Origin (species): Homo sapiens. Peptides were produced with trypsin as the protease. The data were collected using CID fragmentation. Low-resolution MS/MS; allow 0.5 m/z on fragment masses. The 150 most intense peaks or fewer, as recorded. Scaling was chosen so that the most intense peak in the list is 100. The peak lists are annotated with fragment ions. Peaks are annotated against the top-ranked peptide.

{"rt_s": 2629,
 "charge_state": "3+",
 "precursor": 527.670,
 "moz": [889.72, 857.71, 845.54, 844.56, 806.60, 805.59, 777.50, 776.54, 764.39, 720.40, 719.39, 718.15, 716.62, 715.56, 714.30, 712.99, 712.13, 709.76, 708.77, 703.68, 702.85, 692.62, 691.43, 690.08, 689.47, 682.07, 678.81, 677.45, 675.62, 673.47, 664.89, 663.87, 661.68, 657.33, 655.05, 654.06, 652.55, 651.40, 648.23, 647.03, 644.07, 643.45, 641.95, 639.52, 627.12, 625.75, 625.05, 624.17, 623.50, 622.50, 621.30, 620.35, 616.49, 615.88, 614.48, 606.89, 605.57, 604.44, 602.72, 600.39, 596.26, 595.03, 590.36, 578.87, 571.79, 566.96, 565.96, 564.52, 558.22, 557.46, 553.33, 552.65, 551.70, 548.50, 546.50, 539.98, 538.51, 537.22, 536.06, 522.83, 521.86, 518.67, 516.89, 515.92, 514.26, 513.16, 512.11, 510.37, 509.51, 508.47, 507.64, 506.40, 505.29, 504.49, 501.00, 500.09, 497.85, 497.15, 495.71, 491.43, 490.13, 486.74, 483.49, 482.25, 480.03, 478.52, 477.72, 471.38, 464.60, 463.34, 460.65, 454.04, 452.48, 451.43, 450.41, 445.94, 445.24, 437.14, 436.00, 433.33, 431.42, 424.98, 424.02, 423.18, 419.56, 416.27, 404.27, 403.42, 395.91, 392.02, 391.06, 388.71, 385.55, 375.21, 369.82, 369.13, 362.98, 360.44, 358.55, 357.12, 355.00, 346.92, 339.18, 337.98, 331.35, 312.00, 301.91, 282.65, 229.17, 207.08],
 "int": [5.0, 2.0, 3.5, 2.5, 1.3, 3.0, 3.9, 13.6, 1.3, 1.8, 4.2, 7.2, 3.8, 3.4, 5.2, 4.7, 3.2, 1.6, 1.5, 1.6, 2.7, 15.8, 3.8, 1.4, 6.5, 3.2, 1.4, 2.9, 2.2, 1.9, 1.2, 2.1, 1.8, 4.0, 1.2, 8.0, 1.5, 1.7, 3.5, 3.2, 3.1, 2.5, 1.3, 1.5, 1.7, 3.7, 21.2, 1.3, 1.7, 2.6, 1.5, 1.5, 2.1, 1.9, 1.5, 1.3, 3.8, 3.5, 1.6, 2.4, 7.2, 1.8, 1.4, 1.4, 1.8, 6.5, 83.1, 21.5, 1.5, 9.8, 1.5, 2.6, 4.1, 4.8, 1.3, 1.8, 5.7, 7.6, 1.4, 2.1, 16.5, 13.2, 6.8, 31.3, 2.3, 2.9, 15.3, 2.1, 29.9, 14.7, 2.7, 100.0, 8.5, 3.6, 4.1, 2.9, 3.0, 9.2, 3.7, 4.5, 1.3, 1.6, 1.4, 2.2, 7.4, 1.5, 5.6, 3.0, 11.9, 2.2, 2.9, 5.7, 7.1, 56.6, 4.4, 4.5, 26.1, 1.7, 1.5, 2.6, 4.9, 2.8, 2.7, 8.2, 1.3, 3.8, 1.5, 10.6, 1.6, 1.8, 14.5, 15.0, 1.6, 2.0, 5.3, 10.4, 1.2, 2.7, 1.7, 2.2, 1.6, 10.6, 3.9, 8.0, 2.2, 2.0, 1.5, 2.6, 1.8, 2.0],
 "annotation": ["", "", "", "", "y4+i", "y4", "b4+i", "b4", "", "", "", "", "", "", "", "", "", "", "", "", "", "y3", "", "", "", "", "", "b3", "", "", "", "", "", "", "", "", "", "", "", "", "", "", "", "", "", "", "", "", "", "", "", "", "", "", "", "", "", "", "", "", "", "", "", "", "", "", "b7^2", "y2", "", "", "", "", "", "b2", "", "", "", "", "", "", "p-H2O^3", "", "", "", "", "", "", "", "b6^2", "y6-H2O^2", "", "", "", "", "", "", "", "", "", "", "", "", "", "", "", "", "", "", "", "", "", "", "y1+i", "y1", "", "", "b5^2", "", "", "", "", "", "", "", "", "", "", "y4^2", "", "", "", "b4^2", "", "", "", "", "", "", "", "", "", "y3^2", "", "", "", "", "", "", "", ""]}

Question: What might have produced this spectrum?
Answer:
1) DK[TMTpro]EVIQLK[TMTpro], fairly high

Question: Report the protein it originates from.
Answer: Chromosome-associated kinesin KIF4A (KIF4A, O95239), residues 669 to 676 (shared; other genes: 1).